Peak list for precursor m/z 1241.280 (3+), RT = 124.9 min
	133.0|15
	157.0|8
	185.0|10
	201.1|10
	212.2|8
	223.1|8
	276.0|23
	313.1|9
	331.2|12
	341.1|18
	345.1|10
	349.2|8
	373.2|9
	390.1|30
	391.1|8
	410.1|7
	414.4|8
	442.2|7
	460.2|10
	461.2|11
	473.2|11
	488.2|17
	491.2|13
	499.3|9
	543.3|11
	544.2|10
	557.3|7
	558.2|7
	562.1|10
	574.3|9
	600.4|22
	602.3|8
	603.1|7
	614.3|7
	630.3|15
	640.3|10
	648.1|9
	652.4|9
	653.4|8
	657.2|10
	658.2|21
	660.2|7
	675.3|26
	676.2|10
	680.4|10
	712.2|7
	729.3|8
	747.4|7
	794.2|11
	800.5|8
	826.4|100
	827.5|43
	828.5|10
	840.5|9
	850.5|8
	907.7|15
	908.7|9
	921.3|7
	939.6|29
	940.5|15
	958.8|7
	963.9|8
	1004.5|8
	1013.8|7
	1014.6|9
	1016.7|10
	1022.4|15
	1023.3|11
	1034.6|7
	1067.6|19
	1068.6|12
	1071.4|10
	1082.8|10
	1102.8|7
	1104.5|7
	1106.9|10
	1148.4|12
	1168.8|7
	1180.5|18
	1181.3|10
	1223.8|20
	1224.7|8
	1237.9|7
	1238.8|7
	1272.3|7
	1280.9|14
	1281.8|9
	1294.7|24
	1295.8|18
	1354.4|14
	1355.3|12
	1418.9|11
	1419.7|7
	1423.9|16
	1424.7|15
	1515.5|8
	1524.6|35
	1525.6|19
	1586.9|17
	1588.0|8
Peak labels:
543.3  y4
600.4  y5
729.3  y6
826.4  y7
939.6  y8
1067.6  y9
1237.9  y11
1294.7  y12
648.1  y12 2+
1423.9  y13
1586.9  y14
850.5  y15 2+
907.7  y16 2+
1013.8  y18 2+
1071.4  y19 2+
1106.9  y20 2+
1223.8  y22 2+
1280.9  y23 2+
1354.4  y24 2+
1418.9  y25 2+
1524.6  y27 2+
185.0  b2
345.1  b3
460.2  b4
574.3  b5
675.3  b6
442.2  b4-H2O
557.3  b5-NH3
657.2  b6-H2O
658.2  b6-NH3
676.2  b6 M+1
827.5  y7 M+1
940.5  y8 M+1
1295.8  y12 M+1
1424.7  y13 M+1
1588.0  y14 M+1
Ranked matches:
1. ALC(cam)DNTPNEFNSFADVLNLYEGGIKLPEGPWLK (0.99)
Molecular formula: C169H253N41O52S
Monoisotopic mass: 3720.8134 Da
Bond coverage: 24 of 32
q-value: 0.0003
Order not fixed by the main ion series: A1-L2, P7-N8, S12-F13, V16-L17, G23-I24, P30-K33

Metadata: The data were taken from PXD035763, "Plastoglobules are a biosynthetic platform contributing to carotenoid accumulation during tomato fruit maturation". organism=Solanum lycopersicum. Sample details: strain: Micro-Tom; material: fruit plastoglobules. The proteins had been digested by trypsin. MS instrument: Orbitrap Exploris 480. Fragment tolerance: 0.5 m/z.